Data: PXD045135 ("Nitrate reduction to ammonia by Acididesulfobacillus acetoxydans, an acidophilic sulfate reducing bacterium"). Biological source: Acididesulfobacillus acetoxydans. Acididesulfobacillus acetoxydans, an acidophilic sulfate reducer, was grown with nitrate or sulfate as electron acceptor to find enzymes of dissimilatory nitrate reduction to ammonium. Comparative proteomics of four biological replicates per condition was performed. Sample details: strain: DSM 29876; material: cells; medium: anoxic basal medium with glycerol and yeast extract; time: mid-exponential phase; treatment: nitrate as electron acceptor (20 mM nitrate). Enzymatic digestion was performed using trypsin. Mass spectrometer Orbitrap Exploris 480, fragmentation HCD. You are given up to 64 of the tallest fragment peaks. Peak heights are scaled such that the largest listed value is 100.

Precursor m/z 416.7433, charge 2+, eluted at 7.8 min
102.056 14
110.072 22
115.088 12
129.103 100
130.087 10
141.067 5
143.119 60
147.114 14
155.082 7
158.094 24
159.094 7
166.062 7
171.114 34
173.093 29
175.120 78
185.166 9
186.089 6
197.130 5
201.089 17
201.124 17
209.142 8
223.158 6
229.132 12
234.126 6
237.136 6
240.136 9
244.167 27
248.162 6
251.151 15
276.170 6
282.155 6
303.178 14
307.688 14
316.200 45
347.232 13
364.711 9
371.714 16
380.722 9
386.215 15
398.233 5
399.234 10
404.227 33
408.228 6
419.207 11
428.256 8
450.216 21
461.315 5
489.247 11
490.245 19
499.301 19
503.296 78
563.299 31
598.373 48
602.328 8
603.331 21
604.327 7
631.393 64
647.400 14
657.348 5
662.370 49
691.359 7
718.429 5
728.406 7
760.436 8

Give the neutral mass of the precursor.
That works out to 831.472 Da: (m/z − 1.00728) × 2.

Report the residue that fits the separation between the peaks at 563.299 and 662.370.
Observed 99.071, residue mass 99.068, matched to valine (V).

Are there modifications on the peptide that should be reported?
Yes, as follows: oxidation on M5.

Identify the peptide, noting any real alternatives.
AVVIM[Oxidation]QR (confidence 98%)

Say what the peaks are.
y1 = 175.120; a2 = 143.119; y5 = 662.370; y5-CH4SO = 598.373; b2 = 171.114; y4 = 563.299; y1-NH3 = 158.094; y3 = 450.216; y4-CH4SO = 499.301; y3-CH4SO = 386.215; y2 = 303.178; precursor-NH3++ = 408.228; y4++ = 282.155

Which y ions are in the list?
y1, y2, y3, y4 and y5.

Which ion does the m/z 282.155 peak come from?
m/z 282.155, ion y4++, the last 4 residues (IMQR), charge 2+.

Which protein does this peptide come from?
Chemotaxis protein CheA (DEACI_0275, A0A8S0VYF8), residues 238 to 244.